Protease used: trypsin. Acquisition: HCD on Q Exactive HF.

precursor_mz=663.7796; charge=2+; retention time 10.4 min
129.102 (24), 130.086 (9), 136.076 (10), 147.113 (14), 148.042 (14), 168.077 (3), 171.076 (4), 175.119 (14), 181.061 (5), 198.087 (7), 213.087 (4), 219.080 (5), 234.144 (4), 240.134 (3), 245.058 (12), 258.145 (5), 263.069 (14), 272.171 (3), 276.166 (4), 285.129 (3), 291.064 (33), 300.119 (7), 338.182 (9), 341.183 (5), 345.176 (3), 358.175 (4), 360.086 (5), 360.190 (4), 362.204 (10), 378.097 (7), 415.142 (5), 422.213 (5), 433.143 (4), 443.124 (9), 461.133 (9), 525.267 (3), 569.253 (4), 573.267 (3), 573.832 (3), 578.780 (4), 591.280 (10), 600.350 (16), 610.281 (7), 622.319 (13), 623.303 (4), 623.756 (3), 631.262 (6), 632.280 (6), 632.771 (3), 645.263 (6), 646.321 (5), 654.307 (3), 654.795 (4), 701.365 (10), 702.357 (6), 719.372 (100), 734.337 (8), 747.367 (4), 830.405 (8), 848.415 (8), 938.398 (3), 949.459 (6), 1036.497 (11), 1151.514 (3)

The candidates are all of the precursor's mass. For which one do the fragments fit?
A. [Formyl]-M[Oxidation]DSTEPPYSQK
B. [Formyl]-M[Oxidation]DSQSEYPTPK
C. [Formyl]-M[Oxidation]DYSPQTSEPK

Selected: A, [Formyl]-M[Oxidation]DSTEPPYSQK. The b and y ions that match come to 12 for A, 6 for B and 5 for C.

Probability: 0.90
Ions assigned: y6+ = 719.372 | b2+ = 291.064 | y1-H2O+ = 129.102 | y1+ = 147.113 | a2+ = 263.069 | a1+ = 148.042 | y5+ = 622.319 | y9+ = 1036.497 | y6-H2O+ = 701.365 | imm. Y = 136.076 | y3+ = 362.204 | b4-H2O+ = 461.133 | y1-NH3+ = 130.086 | y7+ = 848.415 | y7-H2O+ = 830.405 | b3+ = 378.097 | y8+ = 949.459 | y2-NH3+ = 258.145 | b3-H2O+ = 360.086 | PPY internal = 358.175 | y6++ = 360.190 | y4+ = 525.267 | y10+ = 1151.514 | PPYSQ internal = 573.267 | y3-NH3+ = 345.176